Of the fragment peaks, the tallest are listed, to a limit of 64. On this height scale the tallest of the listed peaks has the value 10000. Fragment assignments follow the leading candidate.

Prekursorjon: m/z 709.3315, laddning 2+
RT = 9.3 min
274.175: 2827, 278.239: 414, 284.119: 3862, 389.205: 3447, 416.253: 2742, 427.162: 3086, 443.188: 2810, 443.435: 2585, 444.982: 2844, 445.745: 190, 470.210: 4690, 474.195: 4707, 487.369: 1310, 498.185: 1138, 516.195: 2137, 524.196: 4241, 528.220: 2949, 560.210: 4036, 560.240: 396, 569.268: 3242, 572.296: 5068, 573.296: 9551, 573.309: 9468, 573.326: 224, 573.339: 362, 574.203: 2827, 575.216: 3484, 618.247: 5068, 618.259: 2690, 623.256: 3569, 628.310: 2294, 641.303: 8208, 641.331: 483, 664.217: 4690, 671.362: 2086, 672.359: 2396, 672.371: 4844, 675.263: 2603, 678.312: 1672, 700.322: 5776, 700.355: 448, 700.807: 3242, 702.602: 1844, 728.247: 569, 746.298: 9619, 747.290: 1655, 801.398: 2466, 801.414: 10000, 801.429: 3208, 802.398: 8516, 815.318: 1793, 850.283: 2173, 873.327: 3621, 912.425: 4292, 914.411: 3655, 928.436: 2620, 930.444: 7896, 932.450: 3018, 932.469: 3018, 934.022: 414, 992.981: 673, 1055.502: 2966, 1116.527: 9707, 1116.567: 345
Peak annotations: 573.296 y5+ | 672.371 y6+ | 801.414 y7+ | 930.444 y8+ | 1116.527 y9+ | 746.298 b6+ | 912.425 y8-H2O+ | 284.119 b3-H2O+ | 470.210 b4-H2O+ | 700.322 p-H2O++ | 700.807 p-NH3++
Candidates, best first:
- ATEWEEVSPDVR | 0.90
Chemical formula: C61H92N16O23
Calculated monoisotopic mass: 1416.6521 Da
Precursor error: -2.6 ppm
Cleavages seen: 5 of 11
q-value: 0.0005
From protein: Calpain-11 (Capn11, Q6J756)
Protein positions: 311-322
Organism: Mus musculus
Measured neutral mass: 1416.648 Da

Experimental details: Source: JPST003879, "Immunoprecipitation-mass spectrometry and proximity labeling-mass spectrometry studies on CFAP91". The origin of the sample is Mus musculus. Protein digestion was performed with trypsin.